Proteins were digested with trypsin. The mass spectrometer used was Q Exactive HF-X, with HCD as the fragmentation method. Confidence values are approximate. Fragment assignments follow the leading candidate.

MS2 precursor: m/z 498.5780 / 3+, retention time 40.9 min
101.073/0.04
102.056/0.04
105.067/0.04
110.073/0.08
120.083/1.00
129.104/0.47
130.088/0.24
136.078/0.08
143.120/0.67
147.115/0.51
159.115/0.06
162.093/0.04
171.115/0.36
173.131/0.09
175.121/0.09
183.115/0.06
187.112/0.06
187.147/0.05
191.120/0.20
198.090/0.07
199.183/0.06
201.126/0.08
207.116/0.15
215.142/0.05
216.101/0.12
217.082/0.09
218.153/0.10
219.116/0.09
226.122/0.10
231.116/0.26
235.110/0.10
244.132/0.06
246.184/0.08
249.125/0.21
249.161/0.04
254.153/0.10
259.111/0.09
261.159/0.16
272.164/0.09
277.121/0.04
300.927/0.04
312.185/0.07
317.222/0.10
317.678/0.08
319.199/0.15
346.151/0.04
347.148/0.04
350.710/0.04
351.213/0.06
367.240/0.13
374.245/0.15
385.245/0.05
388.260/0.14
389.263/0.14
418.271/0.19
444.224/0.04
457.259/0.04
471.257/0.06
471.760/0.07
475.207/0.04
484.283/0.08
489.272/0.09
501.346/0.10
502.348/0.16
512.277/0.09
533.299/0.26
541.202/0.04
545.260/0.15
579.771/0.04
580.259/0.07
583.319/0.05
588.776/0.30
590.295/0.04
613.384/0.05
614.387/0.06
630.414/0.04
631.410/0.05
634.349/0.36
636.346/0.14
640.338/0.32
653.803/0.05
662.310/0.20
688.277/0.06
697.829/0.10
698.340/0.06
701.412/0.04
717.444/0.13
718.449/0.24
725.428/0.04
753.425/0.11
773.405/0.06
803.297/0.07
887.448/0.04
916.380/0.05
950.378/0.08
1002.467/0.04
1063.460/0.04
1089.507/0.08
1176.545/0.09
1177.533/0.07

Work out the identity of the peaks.
147.115: y1
261.159: y2
374.245: y3
489.272: y4
636.346: y5
773.405: y6
887.448: y7
444.224: y7 2+
1089.507: y9
545.260: y9 2+
1176.545: y10
588.776: y10 2+
662.310: y11 2+
697.829: y12 2+
171.115: b2
129.104: y1-H2O
130.088: y1-NH3
244.132: y2-NH3
471.257: y4-H2O
579.771: y10-H2O 2+
580.259: y10-NH3 2+
653.803: y11-NH3 2+
143.120: a2
110.073: imm. H
120.083: imm. F

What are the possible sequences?
VAFSSDNHFDLNK (99%)